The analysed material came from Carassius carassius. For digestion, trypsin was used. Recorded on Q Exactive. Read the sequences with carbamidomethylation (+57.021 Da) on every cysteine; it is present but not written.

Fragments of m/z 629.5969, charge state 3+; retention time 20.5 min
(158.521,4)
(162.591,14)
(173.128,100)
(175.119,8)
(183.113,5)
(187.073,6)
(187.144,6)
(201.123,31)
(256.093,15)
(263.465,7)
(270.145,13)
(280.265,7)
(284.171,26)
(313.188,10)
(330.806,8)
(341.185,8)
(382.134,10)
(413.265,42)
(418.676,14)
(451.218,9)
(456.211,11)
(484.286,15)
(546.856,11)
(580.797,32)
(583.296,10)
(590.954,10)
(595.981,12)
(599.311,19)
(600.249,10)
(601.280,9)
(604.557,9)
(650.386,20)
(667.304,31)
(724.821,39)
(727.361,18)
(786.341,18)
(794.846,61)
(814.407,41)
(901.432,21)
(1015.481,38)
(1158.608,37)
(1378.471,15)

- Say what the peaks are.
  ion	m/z
a2	173.13
y16-H3PO4(2+)	794.85
y7	814.41
y14(2+)	724.82
y9	1015.48
b2	201.12
y13(2+)	667.30
y2	284.17
y8	901.43
y5	599.31
y6	727.36
y4	484.29
b3-H3PO4	270.15
b5-H3PO4	456.21
y8(2+)	451.22
b4-H3PO4	341.19
b2-H2O	183.11

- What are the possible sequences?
  SLS[Phospho]ADGSSSNSSQDSLHK
Match probability: 0.95
Also possible: n/a

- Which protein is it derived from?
  Liprin-alpha-3-like (LOC113047025, A0A6P6JVZ0, Carassius auratus), residues 777 to 794; the same sequence is also encoded elsewhere (other genes: 1).